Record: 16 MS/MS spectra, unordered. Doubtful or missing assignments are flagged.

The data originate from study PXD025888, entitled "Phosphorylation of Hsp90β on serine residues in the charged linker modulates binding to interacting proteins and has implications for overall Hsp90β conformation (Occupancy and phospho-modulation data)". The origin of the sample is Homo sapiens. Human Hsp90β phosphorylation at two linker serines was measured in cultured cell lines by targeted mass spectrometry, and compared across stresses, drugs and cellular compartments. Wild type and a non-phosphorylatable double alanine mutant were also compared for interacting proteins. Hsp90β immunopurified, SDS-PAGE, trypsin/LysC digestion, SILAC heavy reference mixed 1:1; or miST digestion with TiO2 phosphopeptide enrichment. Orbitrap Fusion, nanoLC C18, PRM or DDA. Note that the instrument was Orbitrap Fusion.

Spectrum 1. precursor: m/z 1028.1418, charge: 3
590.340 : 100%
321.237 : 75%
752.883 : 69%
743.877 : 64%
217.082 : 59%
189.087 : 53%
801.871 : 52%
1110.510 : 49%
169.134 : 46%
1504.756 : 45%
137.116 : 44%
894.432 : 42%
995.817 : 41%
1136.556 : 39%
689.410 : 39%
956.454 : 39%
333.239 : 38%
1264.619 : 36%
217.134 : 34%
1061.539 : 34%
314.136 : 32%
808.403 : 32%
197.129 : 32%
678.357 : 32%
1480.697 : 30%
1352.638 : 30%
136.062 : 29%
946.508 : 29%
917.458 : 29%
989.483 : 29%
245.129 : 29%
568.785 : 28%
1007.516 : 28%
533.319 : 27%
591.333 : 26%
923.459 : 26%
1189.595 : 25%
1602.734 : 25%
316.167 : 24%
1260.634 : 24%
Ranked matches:
1) SEPVK[Label:13C(6)15N(2)]EESSELEQPFAQDTSS[Phospho]VGPDR[Label:13C(6)15N(4)]K[Label:13C(6)15N(2)] [45%]
2) SEPVK[Label:13C(6)15N(2)]EESSELEQPFAQDTS[Phospho]SVGPDR[Label:13C(6)15N(4)]K[Label:13C(6)15N(2)] [35%]
3) SEPVK[Label:13C(6)15N(2)]EESSELEQPFAQDT[Phospho]SSVGPDR[Label:13C(6)15N(4)]K[Label:13C(6)15N(2)] [15%]
The fragments leave the site open.
Fragment ions, taking the likeliest candidate: 321.237 is y2, 533.319 is y4, 590.340 is y5, 689.410 is y6, 1602.734 is y14, 801.871 is y14^2+, 217.082 is b2, 314.136 is b3, 678.357 is b6, 894.432 is b8, 1110.510 is b10, 1352.638 is b12, 1480.697 is b13, 137.116 is y1-H2O, 946.508 is y9-H3PO4, 1061.539 is y10-H3PO4, 1189.595 is y11-H3PO4, 1260.634 is y12-H3PO4, 1504.756 is y14-H3PO4, 752.883 is y14-H3PO4^2+, 189.087 is a2, 169.134 is internal PV-CO, 197.129 is internal PV, 217.134 is internal PF-CO, 245.129 is internal PF, 316.167 is internal PFA, 333.239 is internal PVK[Label:13C(6)15N(2)], 591.333 is internal PVK[Label:13C(6)15N(2)]EE

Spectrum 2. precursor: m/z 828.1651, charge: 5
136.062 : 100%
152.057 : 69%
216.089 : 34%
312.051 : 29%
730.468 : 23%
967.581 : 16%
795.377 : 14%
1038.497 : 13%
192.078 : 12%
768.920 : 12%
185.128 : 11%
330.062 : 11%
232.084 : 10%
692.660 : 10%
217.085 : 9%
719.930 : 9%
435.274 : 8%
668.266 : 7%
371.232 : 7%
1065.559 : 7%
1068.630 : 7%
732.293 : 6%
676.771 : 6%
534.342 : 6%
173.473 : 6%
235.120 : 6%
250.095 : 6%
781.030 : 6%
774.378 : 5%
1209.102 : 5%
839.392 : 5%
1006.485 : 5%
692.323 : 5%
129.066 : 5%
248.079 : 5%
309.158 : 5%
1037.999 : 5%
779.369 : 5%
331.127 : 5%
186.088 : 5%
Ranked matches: unknown

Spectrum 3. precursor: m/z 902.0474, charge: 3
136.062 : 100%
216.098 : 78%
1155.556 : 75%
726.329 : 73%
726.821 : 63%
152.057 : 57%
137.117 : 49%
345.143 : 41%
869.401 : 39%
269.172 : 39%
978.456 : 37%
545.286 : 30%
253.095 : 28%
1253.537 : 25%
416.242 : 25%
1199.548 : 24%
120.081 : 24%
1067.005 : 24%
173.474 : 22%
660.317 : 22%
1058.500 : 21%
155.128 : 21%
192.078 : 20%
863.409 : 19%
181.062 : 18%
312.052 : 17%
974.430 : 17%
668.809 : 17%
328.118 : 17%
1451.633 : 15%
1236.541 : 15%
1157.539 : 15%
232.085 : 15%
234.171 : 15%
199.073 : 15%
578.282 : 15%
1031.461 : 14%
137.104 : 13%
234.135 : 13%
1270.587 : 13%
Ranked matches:
1) SQEEPK[Label:13C(6)15N(2)]DTFEHDPSES[Phospho]IDEFNK[Label:13C(6)15N(2)] [75%]
2) SQEEPK[Label:13C(6)15N(2)]DTFEHDPS[Phospho]ESIDEFNK[Label:13C(6)15N(2)] [20%]
The fragments leave the site open.
Fragment ions, taking the likeliest candidate: 155.128 is y1, 269.172 is y2, 416.242 is y3, 545.286 is y4, 660.317 is y5, 1253.537 is y10, 216.098 is b2, 345.143 is b3, 1199.548 is b10, 668.809 is b11^2+, 1451.633 is b12, 726.329 is b12^2+, 137.117 is y1-H2O, 1058.500 is y9-H3PO4, 1155.556 is y10-H3PO4, 578.282 is y10-H3PO4^2+, 1270.587 is y11-H3PO4, 1067.005 is y18-H3PO4^2+, 1236.541 is y20-NH3^2+, 199.073 is b2-NH3, 328.118 is b3-NH3, 1031.461 is b18-H3PO4^2+, 869.401 is p-H3PO4^3+, 234.171 is internal PK[Label:13C(6)15N(2)], 253.095 is internal HD, 120.081 is imm. F, 726.821 is b12^2+ M+1

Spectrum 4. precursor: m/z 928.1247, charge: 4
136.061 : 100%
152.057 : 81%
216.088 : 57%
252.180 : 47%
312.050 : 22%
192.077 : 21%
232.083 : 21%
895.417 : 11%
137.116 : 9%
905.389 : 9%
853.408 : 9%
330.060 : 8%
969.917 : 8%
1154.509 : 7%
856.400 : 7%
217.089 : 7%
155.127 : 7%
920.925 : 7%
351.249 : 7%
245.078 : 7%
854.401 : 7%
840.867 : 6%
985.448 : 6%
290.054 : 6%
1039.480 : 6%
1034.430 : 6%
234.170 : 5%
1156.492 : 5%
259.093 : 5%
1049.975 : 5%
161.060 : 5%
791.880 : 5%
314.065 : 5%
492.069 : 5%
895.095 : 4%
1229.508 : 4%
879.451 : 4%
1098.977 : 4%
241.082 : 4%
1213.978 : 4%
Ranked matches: unknown

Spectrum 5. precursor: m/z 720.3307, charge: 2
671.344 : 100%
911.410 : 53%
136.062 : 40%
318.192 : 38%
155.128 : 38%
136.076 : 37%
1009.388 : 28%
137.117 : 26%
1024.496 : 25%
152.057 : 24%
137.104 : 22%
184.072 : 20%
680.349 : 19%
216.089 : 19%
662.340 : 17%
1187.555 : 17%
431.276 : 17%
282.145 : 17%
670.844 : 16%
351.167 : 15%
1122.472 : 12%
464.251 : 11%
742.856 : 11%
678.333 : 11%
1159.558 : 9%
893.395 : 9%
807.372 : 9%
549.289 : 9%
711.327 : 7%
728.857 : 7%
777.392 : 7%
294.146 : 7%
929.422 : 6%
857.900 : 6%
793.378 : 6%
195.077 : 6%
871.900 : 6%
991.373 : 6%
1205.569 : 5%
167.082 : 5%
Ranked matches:
1) R[Label:13C(6)15N(4)]DS[Phospho]LTGSSDLYK[Label:13C(6)15N(2)] [95%]
Mods: a heavy SILAC label on R1, phosphorylation on S3 and a heavy SILAC label on K12
Fragment ions: 155.128 is y1, 318.192 is y2, 431.276 is y3, 777.392 is y7, 282.145 is b2, 1009.388 is b9, 1122.472 is b10, 137.117 is y1-H2O, 351.167 is b3-H3PO4, 464.251 is b4-H3PO4, 911.410 is b9-H3PO4, 991.373 is b9-H2O, 1024.496 is b10-H3PO4, 1187.555 is b11-H3PO4, 671.344 is p-H3PO4^2+, 711.327 is p-H2O^2+, 136.076 is imm. Y

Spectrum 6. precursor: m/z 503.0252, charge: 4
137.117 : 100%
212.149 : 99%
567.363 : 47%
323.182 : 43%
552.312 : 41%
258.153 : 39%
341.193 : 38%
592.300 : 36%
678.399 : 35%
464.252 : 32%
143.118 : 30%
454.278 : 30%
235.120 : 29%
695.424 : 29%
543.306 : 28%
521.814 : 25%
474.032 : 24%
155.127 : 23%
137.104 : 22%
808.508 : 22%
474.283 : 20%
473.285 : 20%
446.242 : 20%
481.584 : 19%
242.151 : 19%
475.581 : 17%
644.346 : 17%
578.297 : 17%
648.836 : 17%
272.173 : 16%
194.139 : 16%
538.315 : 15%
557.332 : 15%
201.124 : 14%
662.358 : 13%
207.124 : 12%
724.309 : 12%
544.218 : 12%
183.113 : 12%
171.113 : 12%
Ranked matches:
1) EVR[Label:13C(6)15N(4)]S[Phospho]PTK[Label:13C(6)15N(2)]APHLQLIEGK[Label:13C(6)15N(2)] [98%]
Mods: a heavy SILAC label on R3, phosphorylation on S4, a heavy SILAC label on K7 and a heavy SILAC label on K17
Fragment ions: 155.127 is y1, 212.149 is y2, 341.193 is y3, 454.278 is y4, 567.363 is y5, 695.424 is y6, 808.508 is y7, 473.285 is y8^2+, 521.814 is y9^2+, 557.332 is y10^2+, 481.584 is b12^3+, 137.117 is y1-H2O, 194.139 is y2-H2O, 323.182 is y3-H2O, 678.399 is y6-NH3, 464.252 is b4-H3PO4, 544.218 is b4-H2O, 662.358 is b6-H3PO4, 552.312 is b10-H3PO4^2+, 592.300 is b10-H2O^2+, 648.836 is b11-H2O^2+, 201.124 is a2, 207.124 is internal PH-CO, 235.120 is internal PH, 242.151 is internal LQ

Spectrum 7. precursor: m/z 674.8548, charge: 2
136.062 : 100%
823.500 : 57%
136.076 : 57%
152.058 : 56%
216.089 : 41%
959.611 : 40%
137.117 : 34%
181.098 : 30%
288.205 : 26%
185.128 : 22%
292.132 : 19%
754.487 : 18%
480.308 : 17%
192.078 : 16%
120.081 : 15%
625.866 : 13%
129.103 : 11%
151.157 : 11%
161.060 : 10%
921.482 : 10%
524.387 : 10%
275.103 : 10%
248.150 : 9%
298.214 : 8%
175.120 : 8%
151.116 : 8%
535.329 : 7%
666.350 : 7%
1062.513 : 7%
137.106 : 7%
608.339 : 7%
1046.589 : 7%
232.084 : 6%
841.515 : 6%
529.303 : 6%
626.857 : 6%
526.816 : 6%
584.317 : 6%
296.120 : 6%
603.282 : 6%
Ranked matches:
1) YQK[Label:13C(6)15N(2)]S[Phospho]TELLIR[Label:13C(6)15N(4)] [98%]
Mods: a heavy SILAC label on K3, phosphorylation on S4 and a heavy SILAC label on R10
Fragment ions: 185.128 is y1, 298.214 is y2, 524.387 is y4, 754.487 is y6, 921.482 is y7, 529.303 is y8^2+, 292.132 is b2, 823.500 is y7-H3PO4, 959.611 is y8-H3PO4, 480.308 is y8-H3PO4^2+, 584.317 is y9-H2O^2+, 275.103 is b2-NH3, 625.866 is p-H3PO4^2+, 666.350 is p-NH3^2+, 136.076 is imm. Y

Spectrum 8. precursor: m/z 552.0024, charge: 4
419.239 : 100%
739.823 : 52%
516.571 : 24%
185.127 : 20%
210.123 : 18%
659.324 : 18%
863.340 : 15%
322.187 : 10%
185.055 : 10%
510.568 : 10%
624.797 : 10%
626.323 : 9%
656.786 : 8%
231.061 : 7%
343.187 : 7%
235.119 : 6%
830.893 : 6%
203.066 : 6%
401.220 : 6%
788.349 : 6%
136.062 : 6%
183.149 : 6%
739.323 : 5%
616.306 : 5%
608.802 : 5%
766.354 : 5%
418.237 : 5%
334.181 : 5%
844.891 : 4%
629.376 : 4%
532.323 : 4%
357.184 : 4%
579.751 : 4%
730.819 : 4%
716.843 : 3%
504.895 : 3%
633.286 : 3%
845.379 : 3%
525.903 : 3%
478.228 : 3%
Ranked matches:
1) DDTSR[Label:13C(6)15N(4)]YDER[Label:13C(6)15N(4)]PGPS[Phospho]PLPHR[Label:13C(6)15N(4)] [99%]
Mods: a heavy SILAC label on R5, a heavy SILAC label on R9, phosphorylation on S13 and a heavy SILAC label on R18
Fragment ions: 185.127 is y1, 322.187 is y2, 419.239 is y3, 210.123 is y3^2+, 532.323 is y4, 629.376 is y5, 231.061 is b2, 863.340 is b7, 579.751 is b9^2+, 656.786 is b11^2+, 739.823 is b13-H3PO4^2+, 788.349 is b14-H3PO4^2+, 844.891 is b15-H3PO4^2+, 203.066 is a2, 235.119 is internal PH, 418.237 is internal R[Label:13C(6)15N(4)]PGP, 845.379 is b15-H3PO4^2+ M+1

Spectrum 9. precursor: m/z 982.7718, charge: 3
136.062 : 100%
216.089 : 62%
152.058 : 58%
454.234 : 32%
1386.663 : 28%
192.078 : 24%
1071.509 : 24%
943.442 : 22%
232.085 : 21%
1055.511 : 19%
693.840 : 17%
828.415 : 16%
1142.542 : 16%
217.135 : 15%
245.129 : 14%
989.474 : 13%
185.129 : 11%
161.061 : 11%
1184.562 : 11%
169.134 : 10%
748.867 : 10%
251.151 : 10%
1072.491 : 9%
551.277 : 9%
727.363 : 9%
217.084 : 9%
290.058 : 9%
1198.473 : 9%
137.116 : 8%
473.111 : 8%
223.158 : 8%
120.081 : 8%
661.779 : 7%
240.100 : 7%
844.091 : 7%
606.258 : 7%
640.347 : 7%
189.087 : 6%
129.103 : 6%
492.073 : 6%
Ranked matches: unassigned

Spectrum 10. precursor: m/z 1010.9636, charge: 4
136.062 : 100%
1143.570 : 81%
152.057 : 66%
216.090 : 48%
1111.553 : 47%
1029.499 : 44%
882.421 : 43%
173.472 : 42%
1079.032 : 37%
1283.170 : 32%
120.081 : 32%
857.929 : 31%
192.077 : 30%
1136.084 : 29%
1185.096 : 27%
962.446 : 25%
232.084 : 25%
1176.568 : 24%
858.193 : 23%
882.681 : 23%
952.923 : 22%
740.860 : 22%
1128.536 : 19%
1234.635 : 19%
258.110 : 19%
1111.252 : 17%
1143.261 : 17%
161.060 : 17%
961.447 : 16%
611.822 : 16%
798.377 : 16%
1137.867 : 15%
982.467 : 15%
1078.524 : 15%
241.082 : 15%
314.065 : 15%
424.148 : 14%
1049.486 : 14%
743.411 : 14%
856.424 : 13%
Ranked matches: no peptide assigned

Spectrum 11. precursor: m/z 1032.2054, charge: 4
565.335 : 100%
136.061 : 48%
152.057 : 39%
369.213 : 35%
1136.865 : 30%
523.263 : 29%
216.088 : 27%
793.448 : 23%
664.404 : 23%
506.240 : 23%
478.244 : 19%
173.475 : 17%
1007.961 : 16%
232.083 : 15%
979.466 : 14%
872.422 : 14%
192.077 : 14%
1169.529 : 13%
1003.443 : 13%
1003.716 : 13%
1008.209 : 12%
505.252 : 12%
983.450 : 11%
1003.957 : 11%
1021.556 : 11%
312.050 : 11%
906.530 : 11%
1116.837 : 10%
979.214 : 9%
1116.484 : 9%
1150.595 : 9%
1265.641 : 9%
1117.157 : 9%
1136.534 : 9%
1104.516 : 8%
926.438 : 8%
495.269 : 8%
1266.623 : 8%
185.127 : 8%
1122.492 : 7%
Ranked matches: none found

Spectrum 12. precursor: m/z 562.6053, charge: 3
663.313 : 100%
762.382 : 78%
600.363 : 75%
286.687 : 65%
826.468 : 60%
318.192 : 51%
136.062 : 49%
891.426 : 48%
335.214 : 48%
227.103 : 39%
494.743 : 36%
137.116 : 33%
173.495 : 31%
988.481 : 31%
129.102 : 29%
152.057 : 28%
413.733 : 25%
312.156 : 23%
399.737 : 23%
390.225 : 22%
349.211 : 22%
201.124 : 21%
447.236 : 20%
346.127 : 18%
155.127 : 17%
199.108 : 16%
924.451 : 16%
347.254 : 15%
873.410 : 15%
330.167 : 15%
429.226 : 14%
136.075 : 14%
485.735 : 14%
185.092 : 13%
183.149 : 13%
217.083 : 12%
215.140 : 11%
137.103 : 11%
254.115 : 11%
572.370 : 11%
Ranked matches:
1) S[Phospho]PSK[Label:13C(6)15N(2)]PLPEVTDEYK[Label:13C(6)15N(2)] [55%]
2) SPS[Phospho]K[Label:13C(6)15N(2)]PLPEVTDEYK[Label:13C(6)15N(2)] [45%]
The fragments leave the site open.
Fragment ions, taking the likeliest candidate: 155.127 is y1, 318.192 is y2, 447.236 is y3, 663.313 is y5, 762.382 is y6, 891.426 is y7, 988.481 is y8, 494.743 is y8^2+, 137.116 is y1-H2O, 429.226 is y3-H2O, 873.410 is y7-H2O, 485.735 is y8-H2O^2+, 254.115 is b3-H3PO4, 390.225 is b4-H3PO4, 600.363 is b6-H3PO4, 349.211 is b7-H3PO4^2+, 826.468 is b8-H3PO4, 413.733 is b8-H3PO4^2+, 185.092 is internal PS, 199.108 is internal PE-CO, 201.124 is internal VT, 217.083 is internal TD, 227.103 is internal PE, 312.156 is internal EVT-H2O, 330.167 is internal EVT, 346.127 is internal TDE, 347.254 is internal K[Label:13C(6)15N(2)]PL, 136.075 is imm. Y

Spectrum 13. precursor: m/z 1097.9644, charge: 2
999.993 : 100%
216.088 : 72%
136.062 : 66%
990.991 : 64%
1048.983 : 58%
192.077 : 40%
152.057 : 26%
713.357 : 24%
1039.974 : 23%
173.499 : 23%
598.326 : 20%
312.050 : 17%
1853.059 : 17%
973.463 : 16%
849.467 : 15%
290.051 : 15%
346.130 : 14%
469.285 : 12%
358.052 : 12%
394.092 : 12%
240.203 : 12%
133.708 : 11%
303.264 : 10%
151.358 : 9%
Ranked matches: not identified

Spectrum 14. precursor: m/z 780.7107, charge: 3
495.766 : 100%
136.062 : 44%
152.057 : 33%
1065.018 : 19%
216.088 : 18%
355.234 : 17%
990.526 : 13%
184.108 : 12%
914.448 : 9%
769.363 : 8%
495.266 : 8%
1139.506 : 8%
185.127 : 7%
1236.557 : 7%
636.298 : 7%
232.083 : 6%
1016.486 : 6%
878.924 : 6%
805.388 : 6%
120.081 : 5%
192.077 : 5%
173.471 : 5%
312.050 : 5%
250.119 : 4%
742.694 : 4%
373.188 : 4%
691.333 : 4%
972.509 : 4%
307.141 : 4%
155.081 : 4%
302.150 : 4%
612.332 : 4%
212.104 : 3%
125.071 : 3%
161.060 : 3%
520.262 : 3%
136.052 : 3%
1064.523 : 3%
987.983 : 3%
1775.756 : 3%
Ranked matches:
1) NPPGFAFVEFEDPR[Label:13C(6)15N(4)]DAADAVR[Label:13C(6)15N(4)] [99%]
Mods: a heavy SILAC label on R14 and a heavy SILAC label on R21
Fragment ions: 185.127 is y1, 355.234 is y3, 612.332 is y6, 990.526 is y9, 495.766 is y9^2+, 691.333 is y12^2+, 805.388 is y14^2+, 878.924 is y15^2+, 914.448 is y16^2+, 987.983 is y17^2+, 1016.486 is y18^2+, 1065.018 is y19^2+, 742.694 is y20^3+, 212.104 is b2, 972.509 is y9-H2O, 184.108 is a2, 155.081 is internal PG, 302.150 is internal PGF, 373.188 is internal PGFA, 520.262 is internal PGFAF, 636.298 is internal PR[Label:13C(6)15N(4)]DAAD, 120.081 is imm. F

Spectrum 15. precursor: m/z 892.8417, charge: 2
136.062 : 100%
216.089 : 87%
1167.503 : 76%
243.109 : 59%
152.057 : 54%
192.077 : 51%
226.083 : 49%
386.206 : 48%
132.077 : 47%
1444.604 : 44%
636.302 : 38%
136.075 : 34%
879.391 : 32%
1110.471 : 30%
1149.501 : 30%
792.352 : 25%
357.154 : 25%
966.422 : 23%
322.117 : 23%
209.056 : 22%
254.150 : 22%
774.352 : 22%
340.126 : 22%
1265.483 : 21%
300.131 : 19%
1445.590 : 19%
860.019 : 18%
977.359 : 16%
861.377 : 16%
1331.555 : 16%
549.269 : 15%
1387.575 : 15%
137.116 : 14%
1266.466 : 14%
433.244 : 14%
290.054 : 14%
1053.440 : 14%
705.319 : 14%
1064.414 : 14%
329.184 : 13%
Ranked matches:
1) NQGGYGGSSSSS[Phospho]SYGSGR[Label:13C(6)15N(4)] [80%]
2) NQGGYGGSSSS[Phospho]SSYGSGR[Label:13C(6)15N(4)] [10%]
3) NQGGYGGSSSSSS[Phospho]YGSGR[Label:13C(6)15N(4)] [5%]
The fragments leave the site open.
Fragment ions, taking the likeliest candidate: 329.184 is y3, 386.206 is y4, 549.269 is y5, 636.302 is y6, 977.359 is y9, 1064.414 is y10, 1265.483 is y13, 243.109 is b2, 300.131 is b3, 357.154 is b4, 705.319 is y7-H3PO4, 792.352 is y8-H3PO4, 879.391 is y9-H3PO4, 966.422 is y10-H3PO4, 1053.440 is y11-H3PO4, 1110.471 is y12-H3PO4, 1167.503 is y13-H3PO4, 1387.575 is y15-H3PO4, 1444.604 is y16-H3PO4, 226.083 is b2-NH3, 340.126 is b4-NH3, 1445.590 is b16-H3PO4, 136.075 is imm. Y, 1266.466 is y13 M+1

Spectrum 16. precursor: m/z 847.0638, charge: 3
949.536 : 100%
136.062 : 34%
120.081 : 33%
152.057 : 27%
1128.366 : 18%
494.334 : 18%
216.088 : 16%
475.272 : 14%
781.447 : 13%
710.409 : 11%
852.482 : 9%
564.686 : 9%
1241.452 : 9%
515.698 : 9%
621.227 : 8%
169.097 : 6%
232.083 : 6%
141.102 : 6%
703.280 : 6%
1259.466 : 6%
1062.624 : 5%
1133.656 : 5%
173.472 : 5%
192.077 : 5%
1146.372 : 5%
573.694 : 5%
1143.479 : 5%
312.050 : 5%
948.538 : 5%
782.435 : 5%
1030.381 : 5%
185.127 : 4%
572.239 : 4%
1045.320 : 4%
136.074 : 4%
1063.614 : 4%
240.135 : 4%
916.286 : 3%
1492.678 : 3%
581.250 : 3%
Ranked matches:
1) R[Label:13C(6)15N(4)]GS[Phospho]SGS[Phospho]VDETLFALPAASEPVIR[Label:13C(6)15N(4)] [35%]
2) R[Label:13C(6)15N(4)]GSS[Phospho]GS[Phospho]VDETLFALPAASEPVIR[Label:13C(6)15N(4)] [35%]
3) R[Label:13C(6)15N(4)]GS[Phospho]S[Phospho]GSVDETLFALPAASEPVIR[Label:13C(6)15N(4)] [30%]
The fragments leave the site open.
Fragment ions, taking the likeliest candidate: 185.127 is y1, 494.334 is y4, 710.409 is y6, 781.447 is y7, 852.482 is y8, 949.536 is y9, 475.272 is y9^2+, 1062.624 is y10, 1133.656 is y11, 916.286 is b8, 1045.320 is b9, 1146.372 is b10, 573.694 is b10^2+, 1259.466 is b11, 703.280 is b7-H3PO4, 1128.366 is b10-H2O, 564.686 is b10-H2O^2+, 1241.452 is b11-H2O, 581.250 is b11-H3PO4^2+, 621.227 is b11-H2O^2+, 1492.678 is b14-H3PO4, 141.102 is internal PA-CO, 169.097 is internal PA, 240.135 is internal PAA, 120.081 is imm. F, 1063.614 is y10 M+1